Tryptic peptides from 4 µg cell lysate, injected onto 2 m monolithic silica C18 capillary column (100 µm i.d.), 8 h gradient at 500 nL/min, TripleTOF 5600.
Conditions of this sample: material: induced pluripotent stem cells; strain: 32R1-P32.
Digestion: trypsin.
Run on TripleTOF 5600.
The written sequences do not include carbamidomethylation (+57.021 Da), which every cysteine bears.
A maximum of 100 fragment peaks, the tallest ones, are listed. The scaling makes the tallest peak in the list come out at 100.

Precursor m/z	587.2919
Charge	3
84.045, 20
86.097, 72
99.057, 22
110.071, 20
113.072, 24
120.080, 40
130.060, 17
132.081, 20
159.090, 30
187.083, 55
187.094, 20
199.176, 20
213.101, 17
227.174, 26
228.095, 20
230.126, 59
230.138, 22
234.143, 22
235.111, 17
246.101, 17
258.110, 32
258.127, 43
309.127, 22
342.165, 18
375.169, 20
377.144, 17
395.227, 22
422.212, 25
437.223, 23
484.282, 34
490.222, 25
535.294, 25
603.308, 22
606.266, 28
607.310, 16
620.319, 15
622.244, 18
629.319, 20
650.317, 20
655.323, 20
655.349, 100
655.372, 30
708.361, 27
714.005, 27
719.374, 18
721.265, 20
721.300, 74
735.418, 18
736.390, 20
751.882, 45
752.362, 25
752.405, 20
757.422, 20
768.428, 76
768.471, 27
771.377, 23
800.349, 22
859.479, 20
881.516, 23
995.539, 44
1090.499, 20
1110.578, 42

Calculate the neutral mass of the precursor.
That works out to 1758.854 Da: (m/z − 1.00728) × 3.

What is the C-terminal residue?
Lysine (K).

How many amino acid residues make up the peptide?
The peptide is 16 residues long.

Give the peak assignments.
ion	m/z
Imm-L/I	86.097
Imm-H	110.071
Imm-F	120.080
Imm-W	159.090
a2+	230.126
y2+	234.143
b2+	258.127
internal GNH	309.127
internal FDN	377.144
internal IGNH	422.212
y4+	484.282
y11-H2O++	620.319
y11++	629.319
y6+	655.349
y13++	708.361
y14++	751.882
y7+	768.428
y8+	881.516
y9+	995.539
y10+	1110.578

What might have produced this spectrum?
AWSSAFDNLIGNHISK (confidence 99%)